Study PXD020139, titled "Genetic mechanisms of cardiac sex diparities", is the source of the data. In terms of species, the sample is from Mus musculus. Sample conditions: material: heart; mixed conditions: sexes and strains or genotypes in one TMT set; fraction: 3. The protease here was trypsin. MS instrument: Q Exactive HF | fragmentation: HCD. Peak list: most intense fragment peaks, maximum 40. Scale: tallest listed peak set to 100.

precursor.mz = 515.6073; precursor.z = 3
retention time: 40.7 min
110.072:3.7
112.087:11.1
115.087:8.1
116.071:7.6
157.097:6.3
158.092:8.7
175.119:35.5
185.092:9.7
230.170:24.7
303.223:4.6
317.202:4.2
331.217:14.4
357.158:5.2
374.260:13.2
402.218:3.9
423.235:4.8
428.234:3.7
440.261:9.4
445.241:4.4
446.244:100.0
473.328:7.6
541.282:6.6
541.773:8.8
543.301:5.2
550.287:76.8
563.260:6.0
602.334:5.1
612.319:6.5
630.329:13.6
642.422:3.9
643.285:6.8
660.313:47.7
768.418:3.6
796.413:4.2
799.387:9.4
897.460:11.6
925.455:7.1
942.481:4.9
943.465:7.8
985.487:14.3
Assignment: (+229.16)-TDPSVRPMQER
Confidence: near certain
Modifications: a TMT 6/10/11-plex tag on the N-terminus; Molecular formula: C61[13C]4H110N19[15N]O21S; Monoisotopic mass: 1543.7980 Da; Precursor mass error: +1.4 ppm; Explained intensity: 81%; Bonds covered: 7 of 10; Organism: Mus musculus; Observed mass: 1543.800 Da
Peak labels:
m/z 112.09: imm(R-NH3)
m/z 157.10: int PS-CO
m/z 158.09: y1-NH3
m/z 175.12: y1
m/z 185.09: int PS
m/z 230.17: cleaved tag
m/z 303.22: a1
m/z 331.22: b1
m/z 357.16: int PMQ
m/z 428.23: b2-H2O
m/z 440.26: int PSVR
m/z 446.24: b2
m/z 541.28: y9-H2O(2+)
m/z 541.77: y9-NH3(2+)
m/z 543.30: b3
m/z 550.29: y9(2+)
m/z 563.26: y4
m/z 602.33: a4
m/z 612.32: b4-H2O
m/z 630.33: b4
m/z 643.29: y5-NH3
m/z 660.31: y5
m/z 799.39: y6-NH3
m/z 985.49: y8-NH3